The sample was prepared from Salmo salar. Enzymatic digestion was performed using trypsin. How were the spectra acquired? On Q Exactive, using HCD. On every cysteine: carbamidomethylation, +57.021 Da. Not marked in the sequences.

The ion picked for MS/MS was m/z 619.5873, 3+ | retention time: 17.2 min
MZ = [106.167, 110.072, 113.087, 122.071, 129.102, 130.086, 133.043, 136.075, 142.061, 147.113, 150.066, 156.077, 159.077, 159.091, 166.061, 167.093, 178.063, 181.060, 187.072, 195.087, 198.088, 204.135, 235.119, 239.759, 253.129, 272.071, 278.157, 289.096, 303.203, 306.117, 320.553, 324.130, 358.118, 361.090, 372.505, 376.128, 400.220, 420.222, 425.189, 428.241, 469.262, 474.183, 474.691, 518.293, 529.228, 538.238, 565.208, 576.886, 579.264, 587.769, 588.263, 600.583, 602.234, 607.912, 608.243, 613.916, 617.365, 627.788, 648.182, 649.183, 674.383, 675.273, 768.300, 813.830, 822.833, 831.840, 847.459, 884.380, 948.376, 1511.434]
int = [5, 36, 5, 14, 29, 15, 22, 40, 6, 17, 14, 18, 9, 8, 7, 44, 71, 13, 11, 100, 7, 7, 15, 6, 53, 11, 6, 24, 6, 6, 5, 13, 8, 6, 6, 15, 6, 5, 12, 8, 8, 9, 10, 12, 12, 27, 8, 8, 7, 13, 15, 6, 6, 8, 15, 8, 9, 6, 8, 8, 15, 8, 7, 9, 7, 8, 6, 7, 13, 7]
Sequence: GHEEDDVPEFHSHGVK, carrying a calcium ion in place of two protons (+37.947 Da) at an undetermined site 40%
Precursor neutral mass: 1855.740 Da
Labelled peaks: 110.072 is imm H | 129.102 is y1-H2O | 130.086 is y1-NH3 | 147.113 is y1 | 167.093 is a2 | 195.087 is b2 | 303.203 is y3 | 306.117 is b3-H2O | 324.130 is b3 | 529.228 is y9-H2O^2 | 538.238 is y9^2 | 587.769 is y10^2 | 600.583 is y15^3 | 613.916 is precursor-NH3^3 | 822.833 is y14-H2O^2 | 831.840 is y14^2